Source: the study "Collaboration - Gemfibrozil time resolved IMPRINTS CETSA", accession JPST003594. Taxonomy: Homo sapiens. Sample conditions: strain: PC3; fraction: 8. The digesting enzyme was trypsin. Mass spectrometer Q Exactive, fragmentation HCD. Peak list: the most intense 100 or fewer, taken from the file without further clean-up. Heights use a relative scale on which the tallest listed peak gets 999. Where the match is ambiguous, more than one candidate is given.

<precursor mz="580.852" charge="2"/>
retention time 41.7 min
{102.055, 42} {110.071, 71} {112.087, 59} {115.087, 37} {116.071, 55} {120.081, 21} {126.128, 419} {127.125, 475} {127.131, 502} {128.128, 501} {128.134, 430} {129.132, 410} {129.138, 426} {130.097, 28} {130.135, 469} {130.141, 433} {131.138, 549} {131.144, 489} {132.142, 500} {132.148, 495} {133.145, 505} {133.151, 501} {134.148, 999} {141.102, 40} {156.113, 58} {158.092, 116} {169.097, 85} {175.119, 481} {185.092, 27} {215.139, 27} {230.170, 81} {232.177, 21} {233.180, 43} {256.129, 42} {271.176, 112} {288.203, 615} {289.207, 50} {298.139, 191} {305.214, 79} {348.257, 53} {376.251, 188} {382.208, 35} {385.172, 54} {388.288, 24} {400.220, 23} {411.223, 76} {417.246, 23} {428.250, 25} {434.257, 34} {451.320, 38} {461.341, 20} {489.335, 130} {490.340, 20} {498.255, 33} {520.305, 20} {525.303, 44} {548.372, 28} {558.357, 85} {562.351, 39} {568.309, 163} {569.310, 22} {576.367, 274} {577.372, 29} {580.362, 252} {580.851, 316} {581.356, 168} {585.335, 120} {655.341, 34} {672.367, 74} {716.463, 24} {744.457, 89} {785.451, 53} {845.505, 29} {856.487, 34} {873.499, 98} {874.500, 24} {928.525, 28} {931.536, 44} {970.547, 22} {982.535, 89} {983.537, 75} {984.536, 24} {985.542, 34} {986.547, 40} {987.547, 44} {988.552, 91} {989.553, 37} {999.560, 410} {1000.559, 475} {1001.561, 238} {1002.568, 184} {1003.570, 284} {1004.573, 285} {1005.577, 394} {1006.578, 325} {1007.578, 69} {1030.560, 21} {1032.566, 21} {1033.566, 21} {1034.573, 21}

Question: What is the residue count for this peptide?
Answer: Residues: 8.

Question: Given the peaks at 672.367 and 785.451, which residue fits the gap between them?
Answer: Difference 113.084, in line with leucine or isoleucine (L/I) (residue mass 113.084).

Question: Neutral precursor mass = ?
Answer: 1159.689 Da, where the mass equals 2 times (m/z − 1.00728).

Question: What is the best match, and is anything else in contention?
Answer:
  [TMTpro]-ALSPAELR: secure

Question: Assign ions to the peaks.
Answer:
- 134.148: reporter
- 288.203: y2
- 131.138: reporter
- 133.145: reporter
- 127.131: reporter
- 128.128: reporter
- 133.151: reporter
- 132.142: reporter
- 132.148: reporter
- 131.144: reporter
- 175.119: y1
- 127.125: reporter
- 130.135: reporter
- 130.141: reporter
- 128.134: reporter
- 129.138: reporter
- 126.128: reporter
- 129.132: reporter
- 580.851: parent++
- 576.367: b3
- 298.139: internal PAE
- 376.251: b1
- 581.356: parent++ M+1
- 568.309: y5-NH3
- 489.335: b2
- 585.335: y5
- 158.092: y1-NH3
- 271.176: y2-NH3
- 873.499: b6
- 744.457: b5
- 558.357: b3-H2O
- 305.214: cleaved tag
- 411.223: internal PAEL
- 672.367: y6
- 112.087: imm R-NH3
- 385.172: internal SPAE
- 348.257: a1
- 785.451: y7
- 289.207: y2 M+1
- 102.055: imm E
- 256.129: internal SPA
- 655.341: y6-NH3
- 577.372: b3 M+1
- 845.505: a6
- 548.372: a3
- 716.463: a5
- 874.500: b6 M+1
- 417.246: y3
- 400.220: y3-NH3
- 569.310: y5-NH3 M+1
- 461.341: a2
- 490.340: b2 M+1

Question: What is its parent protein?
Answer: Protein scribble homolog (SCRIB, Q14160), residues 1484 to 1491.